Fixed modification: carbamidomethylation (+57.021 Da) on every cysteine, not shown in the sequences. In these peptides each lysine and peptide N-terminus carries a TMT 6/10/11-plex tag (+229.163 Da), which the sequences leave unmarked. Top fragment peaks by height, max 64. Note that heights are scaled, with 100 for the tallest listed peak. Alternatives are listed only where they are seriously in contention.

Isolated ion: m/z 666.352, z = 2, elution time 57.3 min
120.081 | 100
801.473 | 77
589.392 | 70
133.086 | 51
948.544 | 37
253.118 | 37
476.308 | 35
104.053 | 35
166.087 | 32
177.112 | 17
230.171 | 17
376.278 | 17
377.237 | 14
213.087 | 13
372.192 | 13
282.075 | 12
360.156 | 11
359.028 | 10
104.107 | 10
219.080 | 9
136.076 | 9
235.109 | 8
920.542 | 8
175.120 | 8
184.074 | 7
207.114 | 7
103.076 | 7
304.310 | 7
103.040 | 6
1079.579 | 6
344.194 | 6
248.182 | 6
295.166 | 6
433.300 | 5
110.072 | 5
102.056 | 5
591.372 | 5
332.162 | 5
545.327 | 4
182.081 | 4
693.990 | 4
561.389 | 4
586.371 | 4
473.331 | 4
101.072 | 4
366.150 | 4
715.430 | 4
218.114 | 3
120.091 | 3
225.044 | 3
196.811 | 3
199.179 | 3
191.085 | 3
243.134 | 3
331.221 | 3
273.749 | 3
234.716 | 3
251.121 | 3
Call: FVIPDFMSF, almost certain
Formula: C63[13C]4H95N10[15N]O15S; Theoretical neutral mass: 1330.6834 Da; Share of listed intensity explained: 64%; Backbone bonds with an ion: 7 of 8; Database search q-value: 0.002; Organism: Rattus norvegicus; Specificity: one end was not made by the enzyme; Stretches of unproven order: P4-D5
Assignments: [(120.081, "Imm-F"), (801.473, "b5"), (589.392, "b3"), (948.544, "b6"), (253.118, "y2"), (476.308, "b2"), (104.053, "Imm-M"), (166.087, "y1"), (230.171, "tag ion"), (377.237, "b1"), (213.087, "int(PD)"), (360.156, "int(PDF)"), (219.080, "int(MS)"), (235.109, "y2-H2O"), (920.542, "a6"), (1079.579, "b7"), (366.150, "y3-H2O"), (191.085, "int(MS-CO)")]

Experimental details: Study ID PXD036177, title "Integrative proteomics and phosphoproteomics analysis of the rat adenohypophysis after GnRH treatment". Sample source (organism): Rattus norvegicus. The sample: material: adenohypophysis; multiplexed conditions: negative control and GnRH (gonadorelin) treated. Protein cleavage by trypsin. These are HCD spectra acquired on Q Exactive HF.